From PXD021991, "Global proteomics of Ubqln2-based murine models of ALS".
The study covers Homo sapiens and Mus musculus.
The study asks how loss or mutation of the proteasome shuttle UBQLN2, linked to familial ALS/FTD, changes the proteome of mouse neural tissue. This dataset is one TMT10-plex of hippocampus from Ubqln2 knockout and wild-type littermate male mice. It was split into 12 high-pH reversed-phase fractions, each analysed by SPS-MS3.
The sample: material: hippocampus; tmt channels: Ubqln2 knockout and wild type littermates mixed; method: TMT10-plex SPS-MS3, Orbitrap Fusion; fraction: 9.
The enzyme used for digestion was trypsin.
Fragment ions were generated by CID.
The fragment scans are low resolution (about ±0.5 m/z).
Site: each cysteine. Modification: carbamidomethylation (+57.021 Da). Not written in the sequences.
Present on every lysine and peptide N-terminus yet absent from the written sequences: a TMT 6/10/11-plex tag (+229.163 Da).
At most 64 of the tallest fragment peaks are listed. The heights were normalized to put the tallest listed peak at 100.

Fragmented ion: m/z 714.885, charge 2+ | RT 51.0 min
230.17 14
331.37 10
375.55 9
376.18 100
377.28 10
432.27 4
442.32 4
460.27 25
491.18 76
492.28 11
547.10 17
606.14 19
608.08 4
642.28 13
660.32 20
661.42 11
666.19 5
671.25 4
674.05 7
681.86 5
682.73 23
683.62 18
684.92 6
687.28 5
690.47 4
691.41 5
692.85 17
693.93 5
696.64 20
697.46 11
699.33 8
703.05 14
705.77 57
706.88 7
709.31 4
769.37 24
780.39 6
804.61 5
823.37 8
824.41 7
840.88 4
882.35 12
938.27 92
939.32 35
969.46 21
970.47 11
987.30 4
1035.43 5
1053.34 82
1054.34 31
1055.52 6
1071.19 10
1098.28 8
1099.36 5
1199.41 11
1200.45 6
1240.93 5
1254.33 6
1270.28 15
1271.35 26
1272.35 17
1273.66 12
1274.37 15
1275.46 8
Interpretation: TQ[Deamidated]SIYDDK
Confidence in the match: 99%
PTMs: deamidation on Q2 | Chemical formula: C57[13C]8H103N11[15N]2O22 | Monoisotopic mass: 1427.7550 Da | Backbone bonds with an ion: 7 of 7 | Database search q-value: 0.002 | Order not fixed by the main ion series: none
Fragment annotation:
331.37: b1
376.18: y1
377.28: y1 isotope
432.27: a2
460.27: b2
491.18: y2
492.28: y2 isotope
547.10: b3
606.14: y3
642.28: b4-H2O
660.32: b4
661.42: b4 isotope
705.77: parent-H2O++
769.37: y4
823.37: b5
882.35: y5
938.27: b6
939.32: b6 isotope
969.46: y6
970.47: y6 isotope
1035.43: b7-H2O
1053.34: b7
1054.34: b7 isotope
1098.28: y7
1099.36: y7 isotope